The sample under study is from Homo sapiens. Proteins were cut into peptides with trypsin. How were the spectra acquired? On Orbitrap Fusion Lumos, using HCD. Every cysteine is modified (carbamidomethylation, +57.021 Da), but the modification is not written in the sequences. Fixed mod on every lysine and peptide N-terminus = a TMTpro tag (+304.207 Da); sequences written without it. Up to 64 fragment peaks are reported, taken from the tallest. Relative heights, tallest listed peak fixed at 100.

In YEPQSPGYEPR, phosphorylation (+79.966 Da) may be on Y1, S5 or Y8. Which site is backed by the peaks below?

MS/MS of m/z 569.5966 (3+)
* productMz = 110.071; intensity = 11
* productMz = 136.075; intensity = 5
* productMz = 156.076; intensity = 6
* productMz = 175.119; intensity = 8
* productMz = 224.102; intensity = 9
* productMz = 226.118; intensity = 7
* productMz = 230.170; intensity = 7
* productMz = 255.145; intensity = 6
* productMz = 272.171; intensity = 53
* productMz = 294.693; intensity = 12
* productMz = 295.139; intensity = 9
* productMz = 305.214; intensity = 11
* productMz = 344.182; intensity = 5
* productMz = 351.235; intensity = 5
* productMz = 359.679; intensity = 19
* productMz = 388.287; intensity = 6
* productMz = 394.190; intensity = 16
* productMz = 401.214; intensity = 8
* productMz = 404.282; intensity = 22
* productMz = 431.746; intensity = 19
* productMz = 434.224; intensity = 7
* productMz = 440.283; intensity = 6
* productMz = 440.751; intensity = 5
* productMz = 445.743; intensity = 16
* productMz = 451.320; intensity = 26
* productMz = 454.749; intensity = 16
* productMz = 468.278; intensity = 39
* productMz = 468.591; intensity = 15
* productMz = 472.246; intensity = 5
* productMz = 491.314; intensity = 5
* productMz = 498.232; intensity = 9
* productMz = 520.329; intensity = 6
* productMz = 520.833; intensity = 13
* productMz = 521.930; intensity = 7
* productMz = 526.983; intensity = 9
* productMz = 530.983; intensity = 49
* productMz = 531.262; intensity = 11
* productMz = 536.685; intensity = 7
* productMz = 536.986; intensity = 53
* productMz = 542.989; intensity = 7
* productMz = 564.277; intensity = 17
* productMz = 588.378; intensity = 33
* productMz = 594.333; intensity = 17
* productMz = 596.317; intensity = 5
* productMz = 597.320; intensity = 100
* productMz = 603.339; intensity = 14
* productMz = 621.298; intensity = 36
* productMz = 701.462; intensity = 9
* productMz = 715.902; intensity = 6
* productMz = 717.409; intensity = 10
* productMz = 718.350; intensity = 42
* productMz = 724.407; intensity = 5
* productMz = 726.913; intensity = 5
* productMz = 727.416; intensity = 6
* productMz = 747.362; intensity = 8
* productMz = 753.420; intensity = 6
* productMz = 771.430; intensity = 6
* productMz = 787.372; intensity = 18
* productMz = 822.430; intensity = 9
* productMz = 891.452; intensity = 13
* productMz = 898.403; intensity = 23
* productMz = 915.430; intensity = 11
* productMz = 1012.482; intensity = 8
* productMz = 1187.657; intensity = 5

The modified residue is S5: YEPQS[Phospho]PGYEPR. Compatible with y6 2+ at 359.679, y5 at 621.298 and y6 at 718.350: S5. Not compatible: Y8. Supporting ion data: b1 at 468.278, b2 at 597.320 and b4 at 822.430. Fit: S5, not Y1.

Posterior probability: 0.99
Fragment ions:
imm Y	136.075
y1	175.119
internal-PQ	226.118
y2-NH3	255.145
y2	272.171
cleaved tag	305.214
y6 2+	359.679
y7-H3PO4 2+	394.190
y3	401.214
a1	440.283
b1	468.278
y4	564.277
b2	597.320
y5	621.298
y6	718.350
y7-H3PO4	787.372
b4	822.430
b5-H3PO4	891.452
y8-H3PO4	915.430
y9-H3PO4	1012.482